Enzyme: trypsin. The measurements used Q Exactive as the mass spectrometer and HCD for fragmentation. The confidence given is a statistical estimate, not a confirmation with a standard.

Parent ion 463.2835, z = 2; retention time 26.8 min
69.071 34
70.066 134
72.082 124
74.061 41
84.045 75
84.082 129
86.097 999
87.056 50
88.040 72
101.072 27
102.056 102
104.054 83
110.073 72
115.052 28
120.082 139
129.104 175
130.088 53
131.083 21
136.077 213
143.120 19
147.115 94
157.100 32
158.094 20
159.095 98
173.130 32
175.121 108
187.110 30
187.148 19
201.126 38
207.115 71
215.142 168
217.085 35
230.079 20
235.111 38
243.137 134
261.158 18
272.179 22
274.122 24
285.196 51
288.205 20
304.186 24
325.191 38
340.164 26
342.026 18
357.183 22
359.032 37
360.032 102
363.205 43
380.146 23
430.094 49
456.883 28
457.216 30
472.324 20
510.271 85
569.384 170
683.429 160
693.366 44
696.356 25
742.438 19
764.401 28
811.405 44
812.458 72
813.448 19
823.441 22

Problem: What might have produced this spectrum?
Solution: IENPALLR
Confidence in the match: confident
Not ruled out: none

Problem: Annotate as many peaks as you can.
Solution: y1 +R (175.121), y2 +L (288.205), y5 +PAL (569.384), y5^2+ (285.196), y6 +N (683.429), b2 +IE (243.137), b3 +N (357.183), y1-NH3 (158.094), a2 (215.142), immonium P (70.066), immonium E-H2O (84.045), immonium L/I (86.097), immonium N (87.056), immonium E (102.056)

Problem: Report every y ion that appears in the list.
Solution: y1, y2, y5 and y6.